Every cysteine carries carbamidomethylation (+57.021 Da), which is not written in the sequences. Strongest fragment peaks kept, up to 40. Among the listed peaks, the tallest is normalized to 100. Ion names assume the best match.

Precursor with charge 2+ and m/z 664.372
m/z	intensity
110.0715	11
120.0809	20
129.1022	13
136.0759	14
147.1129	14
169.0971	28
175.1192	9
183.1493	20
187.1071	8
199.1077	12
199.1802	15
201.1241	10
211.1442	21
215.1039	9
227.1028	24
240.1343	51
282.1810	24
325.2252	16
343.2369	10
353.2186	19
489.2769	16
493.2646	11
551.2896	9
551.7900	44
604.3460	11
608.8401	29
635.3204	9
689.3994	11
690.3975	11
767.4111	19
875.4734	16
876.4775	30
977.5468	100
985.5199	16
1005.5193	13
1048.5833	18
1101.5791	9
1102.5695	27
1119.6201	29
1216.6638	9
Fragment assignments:
| m/z | ion |
|---|---|
| 175.12 | y1 |
| 199.18 | a2 |
| 551.29 | y9++ |
| 689.40 | y6 |
| 875.47 | y7 |
| 1101.58 | y9 |
Candidate: LIPEWTSVNLR
Assignment confidence: 0.90
Calculated mass: 1326.7296 Da
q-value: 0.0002
Residues whose order the peaks leave open: P3-E4, T6-L10

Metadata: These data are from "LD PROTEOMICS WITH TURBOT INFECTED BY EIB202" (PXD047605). The sample derives from Scophthalmus maximus. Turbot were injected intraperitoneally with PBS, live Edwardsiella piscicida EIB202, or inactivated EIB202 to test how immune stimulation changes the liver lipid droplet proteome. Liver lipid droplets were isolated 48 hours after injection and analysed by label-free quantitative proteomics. Recorded for this sample: material: liver lipid droplets; time: 48 hours post-injection; treatment: PBS injection (control). Proteolysis: trypsin. Note that the data were acquired on Q Exactive HF with HCD fragmentation.